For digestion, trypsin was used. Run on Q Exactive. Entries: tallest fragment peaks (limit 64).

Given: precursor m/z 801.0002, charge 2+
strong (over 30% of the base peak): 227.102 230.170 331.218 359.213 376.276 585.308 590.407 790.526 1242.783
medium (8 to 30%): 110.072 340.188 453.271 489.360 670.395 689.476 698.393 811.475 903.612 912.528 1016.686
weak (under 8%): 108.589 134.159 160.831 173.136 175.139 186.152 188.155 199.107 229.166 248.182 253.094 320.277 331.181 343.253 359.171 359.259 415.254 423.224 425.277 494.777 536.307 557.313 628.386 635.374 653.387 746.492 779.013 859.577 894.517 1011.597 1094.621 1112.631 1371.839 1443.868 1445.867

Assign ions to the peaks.
376.276 (y1) | 489.360 (y2) | 590.407 (y3) | 689.476 (y4) | 790.526 (y5) | 903.612 (y6) | 1016.686 (y7) | 1242.783 (y9) | 359.213 (b1) | 585.308 (b3) | 698.393 (b4) | 811.475 (b5) | 912.528 (b6) | 1011.597 (b7) | 1112.631 (b8) | 894.517 (b6-H2O) | 1094.621 (b8-H2O) | 331.218 (a1) | 557.313 (a3) | 670.395 (a4) | 199.107 (int(PE-CO)) | 227.102 (int(PE)) | 340.188 (int(PEI)) | 415.254 (int(ITVT)) | 453.271 (int(PEII)) | 653.387 (int(PEIITV)) | 230.170 (cleaved tag)

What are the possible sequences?
1) [TMT6plex]-EPEIITVTLK[TMT6plex] (prob. 99%)